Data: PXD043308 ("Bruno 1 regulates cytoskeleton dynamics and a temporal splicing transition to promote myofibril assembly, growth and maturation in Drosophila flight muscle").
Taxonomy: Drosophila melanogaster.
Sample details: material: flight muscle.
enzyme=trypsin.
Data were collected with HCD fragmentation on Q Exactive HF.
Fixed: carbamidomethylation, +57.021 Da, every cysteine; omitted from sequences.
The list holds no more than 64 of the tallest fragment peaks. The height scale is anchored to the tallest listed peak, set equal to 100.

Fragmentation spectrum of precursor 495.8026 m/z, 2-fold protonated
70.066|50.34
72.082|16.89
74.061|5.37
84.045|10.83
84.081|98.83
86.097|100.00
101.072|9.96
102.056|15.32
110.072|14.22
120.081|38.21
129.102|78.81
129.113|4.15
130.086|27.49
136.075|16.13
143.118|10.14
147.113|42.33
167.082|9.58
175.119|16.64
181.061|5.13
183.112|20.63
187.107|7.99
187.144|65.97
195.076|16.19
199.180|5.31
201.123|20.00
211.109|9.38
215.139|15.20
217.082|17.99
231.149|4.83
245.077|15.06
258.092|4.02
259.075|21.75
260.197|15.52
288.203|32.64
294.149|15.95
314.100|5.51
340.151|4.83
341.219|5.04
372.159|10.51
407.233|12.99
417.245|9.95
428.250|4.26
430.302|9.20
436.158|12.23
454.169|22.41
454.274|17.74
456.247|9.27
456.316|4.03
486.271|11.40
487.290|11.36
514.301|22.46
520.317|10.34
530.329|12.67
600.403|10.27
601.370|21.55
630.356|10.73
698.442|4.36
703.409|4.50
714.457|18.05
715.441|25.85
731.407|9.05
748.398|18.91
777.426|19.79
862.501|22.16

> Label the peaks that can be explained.
y1 at 147.113, y2 at 260.197, y4 at 430.302, y6 at 600.403, y8 at 862.501, b7 at 731.407, y1-H2O at 129.102, y1-NH3 at 130.086, a7 at 703.409, precursor-NH3++ at 487.290, internal-GIGL at 341.219, imm(K-NH3) at 84.081, imm(L/I) at 86.097, imm(F) at 120.081

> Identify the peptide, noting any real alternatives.
* KFDGIGLIK, firm

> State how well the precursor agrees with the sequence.
m/z calculated: 495.8028. Resulting error: -0.3 ppm.

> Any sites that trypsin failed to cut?
missed=1; after K1.

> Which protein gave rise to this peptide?
GH20802p (Dmel\CG2233, Q9W3L4), residues 141 to 149.

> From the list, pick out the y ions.
y1, y2, y4, y6 and y8.